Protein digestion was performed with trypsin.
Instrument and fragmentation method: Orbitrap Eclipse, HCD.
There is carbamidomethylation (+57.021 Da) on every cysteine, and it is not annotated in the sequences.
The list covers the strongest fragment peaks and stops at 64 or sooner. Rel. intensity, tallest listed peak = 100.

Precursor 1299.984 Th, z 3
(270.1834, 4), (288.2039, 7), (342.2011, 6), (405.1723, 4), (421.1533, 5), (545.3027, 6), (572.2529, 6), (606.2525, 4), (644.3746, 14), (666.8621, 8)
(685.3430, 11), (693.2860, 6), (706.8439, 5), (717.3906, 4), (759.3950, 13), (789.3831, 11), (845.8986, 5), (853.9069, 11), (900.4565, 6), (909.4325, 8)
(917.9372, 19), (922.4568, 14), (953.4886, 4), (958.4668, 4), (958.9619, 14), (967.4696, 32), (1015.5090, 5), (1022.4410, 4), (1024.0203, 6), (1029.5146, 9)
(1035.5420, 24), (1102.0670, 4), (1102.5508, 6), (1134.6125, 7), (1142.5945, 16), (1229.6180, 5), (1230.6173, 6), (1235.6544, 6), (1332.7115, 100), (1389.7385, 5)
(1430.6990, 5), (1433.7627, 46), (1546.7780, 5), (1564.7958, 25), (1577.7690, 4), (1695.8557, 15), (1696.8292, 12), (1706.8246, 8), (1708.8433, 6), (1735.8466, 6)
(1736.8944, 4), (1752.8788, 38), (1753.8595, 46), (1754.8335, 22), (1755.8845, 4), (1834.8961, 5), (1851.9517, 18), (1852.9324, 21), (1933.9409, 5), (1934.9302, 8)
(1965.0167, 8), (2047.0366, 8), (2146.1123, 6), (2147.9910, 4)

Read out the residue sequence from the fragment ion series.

The precursor ion (m/z 1299.984, charge 3+) has a neutral mass of 3896.930 Da.

y series, C-terminal end first, starting from the mass of water plus a proton (19.018):
y2 288.2039: +269.1861 = a gap (could be L/I + R, in either order)
y4 545.3027: +257.0988 = a gap (could be A + W, or C(+57.02) + P, or E + Q, in either order)
y5 644.3746: +99.0719 = V
y6 759.3950: +115.0204 = D
y7 922.4568: +163.0618 = Y
y8 1035.5420: +113.0852 = L/I
y9 1134.6125: +99.0705 = V
y10 1235.6544: +101.0419 = T
y11 1332.7115: +97.0571 = P
y12 1433.7627: +101.0512 = T
y13 1564.7958: +131.0331 = M
y14 1695.8557: +131.0599 = M
y15 1752.8788: +57.0231 = G
y16 1851.9517: +99.0729 = V
y17 1965.0167: +113.0650 = L/I
Gap between the last y ion and the whole peptide (MH+): 1932.92 = an unresolved gap

We read the b series from the N-terminus, starting from a proton (1.007):
b 342.2011: +341.1938 = an unresolved gap
b 572.2529: +230.0518 = a gap consistent with D + D
b 685.3430: +113.0901 = L/I
b 900.4565: +215.1135 = a gap (could be K + S, in either order)
b 1029.5146: +129.0581 = E
b 1142.5945: +113.0799 = L/I
b 1229.6180: +87.0235 = S
b 1430.6990: +201.0810 = a gap (could be N + S, in either order)
b 1577.7690: +147.0700 = F
b 1706.8246: +129.0556 = E
b 1834.8961: +128.0715 = Q
b 2047.0366: +212.1405 = a gap (could be L/I + V, in either order)
b 2146.1123: +99.0757 = V

Between the cleavages of b 1834.8961 and y 1965.0167, by the precursor mass: 99.03 = V

So far the sequence reads <gap 341.1938><gap 230.0518>L<gap 215.1135>ELS<gap 201.0810>FEQVLVGMMTPTVLYDV<gap 257.0988><gap 269.1861>, with masses in place of the unread parts. Any L could be I.

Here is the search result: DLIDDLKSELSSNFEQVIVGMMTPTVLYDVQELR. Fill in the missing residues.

DLI accounts for the 341.1938 gap (calc. 341.195).
DD accounts for the 230.0518 gap (calc. 230.054).
KS accounts for the 215.1135 gap (calc. 215.127).
SN accounts for the 201.0810 gap (calc. 201.075).
QE accounts for the 257.0988 gap (calc. 257.101).
LR accounts for the 269.1861 gap (calc. 269.185).
Peptide mass: 3896.943 Da (calculated).

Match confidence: secure
Fragment ions:
1332.7115 → y11+
1433.7627 → y12+
1752.8788 → y15+
967.4696 → b17++
1564.7958 → y13+
1035.5420 → y8+
917.9372 → b16++
1851.9517 → y16+
1142.5945 → b10+
1695.8557 → y14+
958.9619 → b17-NH3++
644.3746 → y5+
922.4568 → y7+
759.3950 → y6+
853.9069 → b15++
789.3831 → b14++
685.3430 → b6+
1029.5146 → b9+
1706.8246 → b15+
1965.0167 → y17+
909.4325 → b16-NH3++
2047.0366 → b18+
1934.9302 → b17+ isotope
666.8621 → y11++
1134.6125 → y9+
288.2039 → y2+
572.2529 → b5+
900.4565 → b8+
545.3027 → y4+
2146.1123 → b19+
342.2011 → b3+
1235.6544 → y10+
1735.8466 → y15-NH3+
1024.0203 → b18++
1230.6173 → b11+ isotope
1834.8961 → b16+
1933.9409 → b17+
1430.6990 → b13+
1015.5090 → b18-NH3++
1229.6180 → b11+
1546.7780 → y13-H2O+
706.8439 → b13-H2O++
717.3906 → y12++
958.4668 → b17-H2O++
1577.7690 → b14+
1102.0670 → b20++
270.1834 → internal-IVG